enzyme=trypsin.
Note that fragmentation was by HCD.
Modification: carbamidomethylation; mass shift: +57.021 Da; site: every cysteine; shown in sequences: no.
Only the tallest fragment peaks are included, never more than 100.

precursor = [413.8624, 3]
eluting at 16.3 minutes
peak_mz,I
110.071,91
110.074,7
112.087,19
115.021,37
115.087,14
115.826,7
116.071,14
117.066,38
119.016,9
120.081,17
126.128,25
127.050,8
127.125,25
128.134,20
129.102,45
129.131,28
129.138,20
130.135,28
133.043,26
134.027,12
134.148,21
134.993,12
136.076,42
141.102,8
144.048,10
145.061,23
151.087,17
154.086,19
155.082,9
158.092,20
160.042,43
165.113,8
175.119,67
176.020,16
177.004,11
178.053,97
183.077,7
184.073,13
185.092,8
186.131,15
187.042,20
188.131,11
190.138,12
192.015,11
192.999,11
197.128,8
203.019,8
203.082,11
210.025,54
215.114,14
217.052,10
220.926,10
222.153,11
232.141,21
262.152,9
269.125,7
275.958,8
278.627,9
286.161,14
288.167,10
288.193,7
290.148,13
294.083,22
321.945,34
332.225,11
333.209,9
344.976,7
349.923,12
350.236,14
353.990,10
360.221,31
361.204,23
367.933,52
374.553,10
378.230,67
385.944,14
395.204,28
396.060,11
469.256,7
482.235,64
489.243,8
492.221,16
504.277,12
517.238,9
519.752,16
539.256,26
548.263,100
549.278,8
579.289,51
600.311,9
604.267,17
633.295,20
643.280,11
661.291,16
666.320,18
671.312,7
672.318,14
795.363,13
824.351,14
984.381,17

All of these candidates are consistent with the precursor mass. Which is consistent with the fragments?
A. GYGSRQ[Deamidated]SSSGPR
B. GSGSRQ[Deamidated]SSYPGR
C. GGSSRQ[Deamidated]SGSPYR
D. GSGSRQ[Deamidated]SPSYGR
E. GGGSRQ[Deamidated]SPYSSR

Option D.

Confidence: 98%
What each peak is: y1+ at 175.119, y2+ at 232.141, y3+ at 395.204, y4+ at 482.235, y5+ at 579.289, y5++ at 290.148, y6+ at 666.320, y7+ at 795.363, y9++ at 519.752, y10++ at 548.263, b2+ at 145.061, b7+ at 661.291, y1-NH3+ at 158.092, y2-NH3+ at 215.114, y10-H2O++ at 539.256, b2-H2O+ at 127.050, b3-H2O+ at 184.073, b6-H2O++ at 278.627, b7-H2O+ at 643.280, a2+ at 117.066, a7+ at 633.295, Imm-R-NH3 at 112.087, Imm-Y at 136.076